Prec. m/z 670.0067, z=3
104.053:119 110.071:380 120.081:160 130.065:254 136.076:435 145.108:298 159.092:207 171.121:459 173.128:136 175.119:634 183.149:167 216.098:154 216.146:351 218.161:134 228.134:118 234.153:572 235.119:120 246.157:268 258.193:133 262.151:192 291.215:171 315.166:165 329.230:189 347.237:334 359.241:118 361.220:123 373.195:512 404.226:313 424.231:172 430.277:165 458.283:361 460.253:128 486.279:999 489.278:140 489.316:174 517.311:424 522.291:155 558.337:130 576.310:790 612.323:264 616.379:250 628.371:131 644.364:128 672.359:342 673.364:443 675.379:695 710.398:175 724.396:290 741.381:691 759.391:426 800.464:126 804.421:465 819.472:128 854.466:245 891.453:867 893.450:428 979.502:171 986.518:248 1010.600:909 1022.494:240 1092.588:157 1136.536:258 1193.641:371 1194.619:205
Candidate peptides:
- [iTRAQ4plex]-NNIWSINMSEVSQVSR | very high, 99%
Elemental formula: C82[13C]3H138N25[15N]O28S
Theoretical neutral mass: 2006.9966 Da
Precursor error: +0.9 ppm
Share of listed intensity explained: 48%
Backbone bonds with an ion: 14 of 15
Observed mass: 2006.998 Da
Order not fixed by the main ion series: N1-N2
Marked peaks:
104.053 119 immonium M
110.071 380 ?
120.081 160 ?
130.065 254 ?
136.076 435 ?
145.108 298 whole tag
159.092 207 immonium W
171.121 459 ?
173.128 136 ?
175.119 634 y1
183.149 167 ?
216.098 154 int(SQ)
216.146 351 ?
218.161 134 ?
228.134 118 int(NI)
234.153 572 ?
235.119 120 ?
246.157 268 ?
258.193 133 ?
262.151 192 y2
291.215 171 ?
315.166 165 int(SIN)
329.230 189 ?
347.237 334 ?
359.241 118 ?
361.220 123 y3
373.195 512 b2
404.226 313 ?
424.231 172 ?
430.277 165 ?
458.283 361 a3
460.253 128 ?
486.279 999 b3
489.278 140 y4
489.316 174 ?
517.311 424 ?
522.291 155 ?
558.337 130 ?
576.310 790 y5
612.323 264 ?
616.379 250 ?
628.371 131 ?
644.364 128 a4
672.359 342 b4
673.364 443 ?
675.379 695 y6
710.398 175 ?
724.396 290 ?
741.381 691 b5-H2O
759.391 426 b5
800.464 126 ?
804.421 465 y7
819.472 128 ?
854.466 245 b6-H2O
891.453 867 y8
893.450 428 ?
979.502 171 ?
986.518 248 b7
1010.600 909 ?
1022.494 240 y9
1092.588 157 ?
1136.536 258 y10
1193.641 371 ?
1194.619 205 ?

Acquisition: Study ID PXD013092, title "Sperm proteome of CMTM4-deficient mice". The biological material was derived from Mus musculus. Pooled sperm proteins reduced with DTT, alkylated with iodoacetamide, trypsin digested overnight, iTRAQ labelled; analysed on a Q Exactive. Sample details: material: sperm; itraq mix: Cmtm4 knockout and wild type. The protease here was trypsin. The data come from Q Exactive.